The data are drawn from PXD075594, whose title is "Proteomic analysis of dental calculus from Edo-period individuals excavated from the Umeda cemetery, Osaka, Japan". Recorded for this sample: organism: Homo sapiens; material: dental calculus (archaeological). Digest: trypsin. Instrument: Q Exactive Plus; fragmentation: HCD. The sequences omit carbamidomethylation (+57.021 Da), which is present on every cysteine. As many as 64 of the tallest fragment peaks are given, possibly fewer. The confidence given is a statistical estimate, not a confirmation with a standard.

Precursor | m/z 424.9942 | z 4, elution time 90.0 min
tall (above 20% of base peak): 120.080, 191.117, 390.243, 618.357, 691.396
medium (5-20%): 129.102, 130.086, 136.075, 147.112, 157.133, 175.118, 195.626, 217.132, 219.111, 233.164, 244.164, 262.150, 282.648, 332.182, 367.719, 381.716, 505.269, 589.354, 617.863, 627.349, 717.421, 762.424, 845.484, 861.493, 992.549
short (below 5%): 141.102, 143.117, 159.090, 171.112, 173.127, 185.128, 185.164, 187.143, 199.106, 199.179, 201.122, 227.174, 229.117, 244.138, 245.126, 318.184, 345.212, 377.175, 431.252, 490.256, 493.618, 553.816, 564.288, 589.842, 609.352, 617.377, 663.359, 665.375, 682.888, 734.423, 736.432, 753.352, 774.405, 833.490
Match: FAPFYRVVVLDSRK (firm, 99%)
Modifications: none; Formula: C81H125N21O19; Precursor error: +1.0 ppm; Observed mass: 1695.948 Da; Stretches of unproven order: F1-A2, Y5-V8, S12-R13
Fragment matches:
120.08  Imm-F
191.12  a2+
390.24  y3+
691.40  y11++
618.36  y5+
129.10  y1-H2O+
505.27  y4+
217.13  internal PF-CO
762.42  internal PFYRVV
147.11  y1+
617.86  y10++
219.11  b2+
717.42  y6+
130.09  y1-NH3+
136.08  Imm-Y
195.63  y3++
663.36  internal PFYRV
493.62  y12+++
245.13  internal PF
682.89  y11-NH3++
201.12  internal LD-CO
609.35  y10-NH3++
564.29  internal PFYR
244.14  internal SR
229.12  internal LD